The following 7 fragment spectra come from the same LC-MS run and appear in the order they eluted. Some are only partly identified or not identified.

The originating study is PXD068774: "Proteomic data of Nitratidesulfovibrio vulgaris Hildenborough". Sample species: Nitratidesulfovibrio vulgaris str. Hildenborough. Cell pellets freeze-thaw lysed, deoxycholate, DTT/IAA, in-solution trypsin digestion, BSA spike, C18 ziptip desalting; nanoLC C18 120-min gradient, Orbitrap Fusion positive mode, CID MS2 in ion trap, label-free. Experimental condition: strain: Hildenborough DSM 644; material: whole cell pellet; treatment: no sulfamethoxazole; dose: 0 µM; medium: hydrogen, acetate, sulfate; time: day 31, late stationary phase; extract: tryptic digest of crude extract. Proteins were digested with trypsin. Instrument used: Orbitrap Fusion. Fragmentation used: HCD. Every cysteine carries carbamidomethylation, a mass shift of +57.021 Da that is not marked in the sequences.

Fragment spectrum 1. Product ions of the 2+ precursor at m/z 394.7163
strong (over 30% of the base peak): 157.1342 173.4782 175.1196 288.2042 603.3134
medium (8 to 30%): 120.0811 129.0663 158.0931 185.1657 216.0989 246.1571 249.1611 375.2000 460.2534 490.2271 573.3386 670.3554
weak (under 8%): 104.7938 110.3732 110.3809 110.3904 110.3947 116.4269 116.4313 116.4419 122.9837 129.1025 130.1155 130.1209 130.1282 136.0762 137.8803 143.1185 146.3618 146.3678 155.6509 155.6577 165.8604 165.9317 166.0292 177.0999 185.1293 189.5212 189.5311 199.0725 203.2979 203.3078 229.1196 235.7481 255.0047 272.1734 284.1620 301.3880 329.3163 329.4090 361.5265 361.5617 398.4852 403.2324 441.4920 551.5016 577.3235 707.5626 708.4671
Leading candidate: TNLGDLR (confidence 0.90)
PTMs: none; Calculated mass: 787.4188 Da; Share of listed intensity explained: 31%; Observed mass: 787.418 Da
Ion assignments: y1-NH3+ 158.0931; y1+ 175.1196; b2-NH3+ 199.0725; b2+ 216.0989; y2+ 288.2042; y3+ 403.2324; y4+ 460.2534; y5+ 573.3386; y6-NH3+ 670.3554

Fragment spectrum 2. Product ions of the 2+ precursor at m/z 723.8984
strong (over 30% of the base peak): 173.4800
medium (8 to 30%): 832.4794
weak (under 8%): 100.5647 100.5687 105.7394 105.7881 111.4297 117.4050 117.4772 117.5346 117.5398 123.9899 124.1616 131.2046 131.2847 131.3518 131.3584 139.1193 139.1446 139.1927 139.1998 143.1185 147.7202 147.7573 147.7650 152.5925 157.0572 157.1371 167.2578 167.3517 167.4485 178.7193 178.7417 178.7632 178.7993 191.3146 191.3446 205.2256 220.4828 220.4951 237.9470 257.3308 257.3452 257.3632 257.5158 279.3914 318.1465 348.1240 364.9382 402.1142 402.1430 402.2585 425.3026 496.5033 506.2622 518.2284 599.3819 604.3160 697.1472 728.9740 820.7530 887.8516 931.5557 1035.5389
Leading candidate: IKWLTGGSNLMAR (confidence 0.60)
Observed mass: 1445.782 Da
Ion assignments: y5+ 604.3160

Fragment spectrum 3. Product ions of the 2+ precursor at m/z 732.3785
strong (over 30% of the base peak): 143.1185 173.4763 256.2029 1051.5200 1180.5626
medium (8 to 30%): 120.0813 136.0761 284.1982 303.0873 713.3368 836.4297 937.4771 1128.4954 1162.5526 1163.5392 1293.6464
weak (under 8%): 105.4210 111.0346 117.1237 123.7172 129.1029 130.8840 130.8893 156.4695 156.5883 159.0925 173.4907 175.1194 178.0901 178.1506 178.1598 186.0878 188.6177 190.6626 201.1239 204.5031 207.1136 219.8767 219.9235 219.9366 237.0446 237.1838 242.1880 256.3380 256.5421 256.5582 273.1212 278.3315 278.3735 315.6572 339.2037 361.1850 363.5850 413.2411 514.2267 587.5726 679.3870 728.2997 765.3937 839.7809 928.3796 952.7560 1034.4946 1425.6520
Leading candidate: no peptide assigned
Observed mass: 1462.742 Da

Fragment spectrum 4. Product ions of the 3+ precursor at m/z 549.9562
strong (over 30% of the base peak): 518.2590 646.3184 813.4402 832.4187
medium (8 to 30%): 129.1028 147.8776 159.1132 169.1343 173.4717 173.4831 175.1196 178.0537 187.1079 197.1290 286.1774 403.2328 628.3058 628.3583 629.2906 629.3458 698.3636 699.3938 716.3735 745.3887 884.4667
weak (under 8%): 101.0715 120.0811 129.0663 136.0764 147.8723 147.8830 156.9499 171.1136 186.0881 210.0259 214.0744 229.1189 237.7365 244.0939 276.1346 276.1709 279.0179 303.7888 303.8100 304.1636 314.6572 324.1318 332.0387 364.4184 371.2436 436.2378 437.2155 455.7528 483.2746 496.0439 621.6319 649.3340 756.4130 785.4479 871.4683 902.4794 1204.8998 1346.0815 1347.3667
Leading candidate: unknown
Observed mass: 1646.847 Da
A peptide near this m/z would explain some peaks: AGFKPGASVSVQDVER [z=3] - b2+ 129.0663; y1+ 175.1196; b3+ 276.1346; y2+ 304.1636; y3+ 403.2328; y4+ 518.2590; y5+ 646.3184; b8+ 716.3735; y6+ 745.3887; y7+ 832.4187; b10+ 902.4794

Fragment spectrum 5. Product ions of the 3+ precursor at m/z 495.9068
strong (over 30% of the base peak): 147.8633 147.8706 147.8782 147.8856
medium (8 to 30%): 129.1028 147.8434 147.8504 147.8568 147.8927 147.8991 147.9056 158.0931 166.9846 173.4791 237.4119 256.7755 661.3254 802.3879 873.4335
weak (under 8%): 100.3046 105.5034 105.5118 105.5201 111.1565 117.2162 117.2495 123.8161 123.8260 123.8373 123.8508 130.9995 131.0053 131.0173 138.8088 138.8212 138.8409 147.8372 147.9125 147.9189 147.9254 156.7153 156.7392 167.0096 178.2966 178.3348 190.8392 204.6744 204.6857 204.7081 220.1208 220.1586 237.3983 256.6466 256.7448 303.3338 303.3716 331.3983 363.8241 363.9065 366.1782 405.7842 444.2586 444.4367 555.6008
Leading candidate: NADALQAGFDHAAKG (confidence 0.60)
Observed mass: 1484.699 Da
Ion assignments: a2+ 158.0931; y8+ 802.3879; y9+ 873.4335

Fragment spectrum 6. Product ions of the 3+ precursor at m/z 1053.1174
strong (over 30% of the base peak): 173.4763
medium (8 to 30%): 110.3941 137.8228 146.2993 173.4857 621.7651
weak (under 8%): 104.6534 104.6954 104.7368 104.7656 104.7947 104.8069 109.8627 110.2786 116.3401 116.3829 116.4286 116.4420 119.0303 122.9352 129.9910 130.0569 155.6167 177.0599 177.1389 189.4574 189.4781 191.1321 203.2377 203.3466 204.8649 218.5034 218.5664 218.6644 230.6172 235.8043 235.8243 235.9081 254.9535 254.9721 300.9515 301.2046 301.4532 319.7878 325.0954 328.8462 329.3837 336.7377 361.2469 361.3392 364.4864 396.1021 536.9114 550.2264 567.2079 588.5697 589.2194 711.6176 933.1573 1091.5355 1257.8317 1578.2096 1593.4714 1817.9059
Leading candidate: unassigned
Observed mass: 3156.330 Da

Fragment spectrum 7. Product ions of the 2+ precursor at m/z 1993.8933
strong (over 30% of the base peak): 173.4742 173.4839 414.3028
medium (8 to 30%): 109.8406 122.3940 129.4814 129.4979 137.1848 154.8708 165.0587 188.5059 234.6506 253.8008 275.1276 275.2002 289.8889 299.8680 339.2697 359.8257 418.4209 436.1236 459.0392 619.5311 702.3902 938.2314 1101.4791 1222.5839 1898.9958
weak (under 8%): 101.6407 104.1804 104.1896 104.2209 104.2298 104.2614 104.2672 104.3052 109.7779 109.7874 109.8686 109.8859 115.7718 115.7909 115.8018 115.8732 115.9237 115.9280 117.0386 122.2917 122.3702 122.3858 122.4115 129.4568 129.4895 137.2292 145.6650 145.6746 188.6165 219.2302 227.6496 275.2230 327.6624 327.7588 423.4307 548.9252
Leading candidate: no confident match
Observed mass: 3985.772 Da